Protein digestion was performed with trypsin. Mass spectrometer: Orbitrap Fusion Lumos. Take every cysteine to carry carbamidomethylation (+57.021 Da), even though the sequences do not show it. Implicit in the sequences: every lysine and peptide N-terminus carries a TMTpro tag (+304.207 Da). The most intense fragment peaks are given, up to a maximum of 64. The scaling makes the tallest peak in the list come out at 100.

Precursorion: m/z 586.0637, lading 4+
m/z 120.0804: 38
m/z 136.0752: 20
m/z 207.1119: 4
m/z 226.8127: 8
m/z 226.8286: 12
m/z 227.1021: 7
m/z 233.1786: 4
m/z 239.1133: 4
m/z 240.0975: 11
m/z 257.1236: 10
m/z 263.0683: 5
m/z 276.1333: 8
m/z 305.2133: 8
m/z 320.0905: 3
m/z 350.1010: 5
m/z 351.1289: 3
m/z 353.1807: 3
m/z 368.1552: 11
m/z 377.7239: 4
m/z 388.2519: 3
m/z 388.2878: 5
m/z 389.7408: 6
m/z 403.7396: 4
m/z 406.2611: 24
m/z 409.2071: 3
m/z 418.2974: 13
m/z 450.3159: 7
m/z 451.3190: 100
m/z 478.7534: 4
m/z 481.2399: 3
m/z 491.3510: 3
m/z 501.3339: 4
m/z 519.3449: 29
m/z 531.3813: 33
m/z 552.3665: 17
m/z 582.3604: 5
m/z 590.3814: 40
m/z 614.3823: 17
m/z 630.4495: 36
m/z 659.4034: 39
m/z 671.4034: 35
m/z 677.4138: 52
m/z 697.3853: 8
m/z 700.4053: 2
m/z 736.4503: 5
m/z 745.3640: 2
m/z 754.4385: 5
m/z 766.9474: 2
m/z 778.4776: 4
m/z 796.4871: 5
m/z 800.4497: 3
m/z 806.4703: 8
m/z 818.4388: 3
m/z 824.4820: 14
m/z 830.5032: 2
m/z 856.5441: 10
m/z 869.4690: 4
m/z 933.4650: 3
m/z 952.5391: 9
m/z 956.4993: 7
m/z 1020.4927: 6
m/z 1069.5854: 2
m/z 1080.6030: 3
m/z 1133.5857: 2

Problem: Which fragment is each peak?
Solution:
- 451.32: y1
- 614.38: y2
- 671.40: y3
- 818.44: y4
- 933.47: y5
- 1020.49: y6
- 1133.59: y7
- 406.26: b1
- 519.34: b2
- 590.38: b3
- 677.41: b4
- 824.48: b5
- 952.54: b6
- 1080.60: b7
- 754.44: y4-64
- 869.47: y5-64
- 956.50: y6-64
- 1069.59: y7-64
- 501.33: b2-18
- 659.40: b4-18
- 806.47: b5-18
- 491.35: a2
- 796.49: a5
- 257.12: QQ internal
- 263.07: DM(+15.99) internal
- 276.13: FQ internal
- 320.09: DM(+15.99)G internal
- 350.10: SDM(+15.99) internal
- 120.08: immonium F
- 136.08: immonium Y
- 305.21: intact tag

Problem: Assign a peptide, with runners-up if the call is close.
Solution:
* TIASFQQQLSDM(+15.99)GYK: firm

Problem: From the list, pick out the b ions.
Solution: b1, b2, b3, b4, b5, b6 and b7.